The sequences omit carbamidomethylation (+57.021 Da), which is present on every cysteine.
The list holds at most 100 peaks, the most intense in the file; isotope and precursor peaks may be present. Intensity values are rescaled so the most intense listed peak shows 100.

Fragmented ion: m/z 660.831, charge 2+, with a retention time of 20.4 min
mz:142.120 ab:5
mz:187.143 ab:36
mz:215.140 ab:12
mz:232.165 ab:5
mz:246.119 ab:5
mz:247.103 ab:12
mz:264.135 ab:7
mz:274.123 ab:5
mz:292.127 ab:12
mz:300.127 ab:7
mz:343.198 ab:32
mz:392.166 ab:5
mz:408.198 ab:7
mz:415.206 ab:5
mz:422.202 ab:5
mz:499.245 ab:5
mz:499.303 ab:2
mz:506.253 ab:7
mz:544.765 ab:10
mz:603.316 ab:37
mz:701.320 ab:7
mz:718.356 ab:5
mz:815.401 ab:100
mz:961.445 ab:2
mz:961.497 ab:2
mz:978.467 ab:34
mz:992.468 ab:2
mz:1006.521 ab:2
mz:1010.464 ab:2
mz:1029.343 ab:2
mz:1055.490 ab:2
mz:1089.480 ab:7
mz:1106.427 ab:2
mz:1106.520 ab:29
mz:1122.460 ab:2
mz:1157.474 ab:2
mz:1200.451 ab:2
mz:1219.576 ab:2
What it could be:
1. TIQYPDSQVNR - 90%
Chemical formula: C56H89N17O20; Monoisotopic mass: 1319.6470 Da; Bonds covered: 4 of 10
Peak identities:
ion	m/z
a2	187.14
b2	215.14
b3	343.20
y7++	408.20
b4	506.25
y9-H2O++	544.77
b5	603.32
b6-NH3	701.32
y6	718.36
y7	815.40
y8-NH3	961.45
y8	978.47
y9	1106.52

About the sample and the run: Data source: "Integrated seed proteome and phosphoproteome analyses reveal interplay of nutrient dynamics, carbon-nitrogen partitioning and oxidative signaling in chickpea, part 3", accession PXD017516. Species sampled: Cicer arietinum. The protease here was trypsin. Which instrument? TripleTOF 6600.